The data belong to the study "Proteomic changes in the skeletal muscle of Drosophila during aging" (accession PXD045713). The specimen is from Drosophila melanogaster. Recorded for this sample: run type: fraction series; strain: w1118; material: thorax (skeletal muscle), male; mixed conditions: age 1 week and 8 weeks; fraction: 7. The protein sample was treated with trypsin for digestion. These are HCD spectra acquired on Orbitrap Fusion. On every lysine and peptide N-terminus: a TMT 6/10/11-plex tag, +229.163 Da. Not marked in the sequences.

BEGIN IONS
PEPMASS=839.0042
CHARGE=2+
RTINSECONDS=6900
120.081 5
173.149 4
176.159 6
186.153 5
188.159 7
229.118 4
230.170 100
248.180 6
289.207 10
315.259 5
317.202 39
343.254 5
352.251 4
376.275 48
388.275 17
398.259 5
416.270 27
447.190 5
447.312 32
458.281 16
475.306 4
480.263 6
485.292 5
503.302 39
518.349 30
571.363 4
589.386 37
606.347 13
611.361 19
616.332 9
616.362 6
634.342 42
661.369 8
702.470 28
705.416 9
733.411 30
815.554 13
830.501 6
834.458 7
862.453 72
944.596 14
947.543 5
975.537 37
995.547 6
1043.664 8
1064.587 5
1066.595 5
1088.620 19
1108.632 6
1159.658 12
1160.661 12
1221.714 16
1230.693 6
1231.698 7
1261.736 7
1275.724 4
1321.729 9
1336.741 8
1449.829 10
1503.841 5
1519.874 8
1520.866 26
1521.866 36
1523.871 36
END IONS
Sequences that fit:
- SVSMVEIIAAAK (very high, 99%)
Mods: only the fixed ones
Calculated monoisotopic mass: 1675.9948 Da
Precursor error: -0.6 ppm
Share of listed intensity explained: 72%
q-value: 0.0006
Measured neutral mass: 1675.994 Da
Residues whose order the peaks leave open: none
Fragment assignments:
230.170	intact tag
862.453	b6
376.275	y1
634.342	b4
503.302	b3
317.202	b1
975.537	b7
589.386	y4
447.312	y2
518.349	y3
733.411	b5
702.470	y5
416.270	b2
1088.620	b8
388.275	a2
944.596	y7
815.554	y6
606.347	a4
1160.661	b9 iso1
1159.658	b9
289.207	a1
705.416	a5
616.332	b4-H2O
1043.664	y8
834.458	a6
1231.698	b10 iso1
1261.736	y10
1230.693	b10
398.259	b2-H2O
447.190	internal SMVE
947.543	a7
485.292	b3-H2O
475.306	a3
229.118	internal VE